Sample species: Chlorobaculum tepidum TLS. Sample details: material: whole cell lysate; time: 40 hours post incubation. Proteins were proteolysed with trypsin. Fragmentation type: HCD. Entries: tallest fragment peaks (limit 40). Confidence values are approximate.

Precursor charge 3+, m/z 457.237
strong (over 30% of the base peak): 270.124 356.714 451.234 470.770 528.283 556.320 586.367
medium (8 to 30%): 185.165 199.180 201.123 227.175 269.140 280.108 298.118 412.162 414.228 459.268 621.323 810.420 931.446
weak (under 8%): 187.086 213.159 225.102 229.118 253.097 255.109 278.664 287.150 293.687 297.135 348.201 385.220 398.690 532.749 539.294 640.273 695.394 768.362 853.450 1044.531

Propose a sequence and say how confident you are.
QWDLDRPGNIR [99%]

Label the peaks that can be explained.
201.123 int. DL-CO; 229.118 int. DL; 278.664 y5++; 287.150 a2; 297.135 b2-H2O; 298.118 b2-NH3; 348.201 y6-NH3++; 356.714 y6++; 385.220 y3-NH3; 398.690 b6-H2O++; 412.162 b3-H2O; 414.228 y7++; 451.234 parent-H2O+++; 459.268 y4; 470.770 y8++; 528.283 y9++; 532.749 b9-H2O++; 539.294 y5-NH3; 556.320 y5; 621.323 y10++; 640.273 b5-H2O; 695.394 y6-NH3; 810.420 y7-NH3

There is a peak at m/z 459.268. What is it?
m/z 459.268 corresponds to y4, i.e. the last 4 residues (GNIR), charge 1+.

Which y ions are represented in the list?
y4, y5, y6, y7, y8, y9 and y10.

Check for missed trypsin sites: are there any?
The peptide contains none.